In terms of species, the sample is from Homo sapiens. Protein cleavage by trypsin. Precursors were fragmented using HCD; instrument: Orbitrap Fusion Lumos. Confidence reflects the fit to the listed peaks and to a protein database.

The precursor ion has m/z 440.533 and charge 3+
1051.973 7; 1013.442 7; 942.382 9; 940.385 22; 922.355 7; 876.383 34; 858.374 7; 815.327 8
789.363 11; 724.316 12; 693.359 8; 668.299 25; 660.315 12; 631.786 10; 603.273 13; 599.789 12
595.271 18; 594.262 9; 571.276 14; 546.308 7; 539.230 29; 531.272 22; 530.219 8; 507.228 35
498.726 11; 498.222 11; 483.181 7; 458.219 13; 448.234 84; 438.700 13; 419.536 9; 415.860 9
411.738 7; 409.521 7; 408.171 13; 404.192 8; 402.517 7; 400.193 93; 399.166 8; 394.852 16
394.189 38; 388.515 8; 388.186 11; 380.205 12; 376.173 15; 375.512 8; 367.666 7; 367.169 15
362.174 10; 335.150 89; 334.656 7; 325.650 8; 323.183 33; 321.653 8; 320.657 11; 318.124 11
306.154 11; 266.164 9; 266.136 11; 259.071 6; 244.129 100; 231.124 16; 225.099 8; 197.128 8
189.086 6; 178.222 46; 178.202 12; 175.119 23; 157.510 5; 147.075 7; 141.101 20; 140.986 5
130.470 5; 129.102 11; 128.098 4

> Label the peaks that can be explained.
175.119 is y1+ +R, 335.150 is y2+ +C(+57.02), 448.234 is y3+ +I, 595.271 is y4+ +M(+15.99), 724.316 is y5+ +E, 940.385 is y7+ +SE, 539.230 is y8++ +H, 380.205 is b2+ +K(+114.04)H, 318.124 is y2-NH3+, 531.272 is y4-CH4SO+, 660.315 is y5-CH4SO+, 789.363 is y6-CH4SO+, 1013.442 is y8-CH4SO+, 507.228 is y8-CH4SO++, 530.219 is y8-H2O++, 483.181 is internal-HSEE

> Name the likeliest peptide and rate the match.
1. K(+114.04)HSEEM(+15.99)IC(+57.02)R 0.99

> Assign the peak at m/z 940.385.
What appears at m/z 940.385 is y7+, namely the last 7 residues (SEEMICR), charge 1+.

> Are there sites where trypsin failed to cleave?
No, none.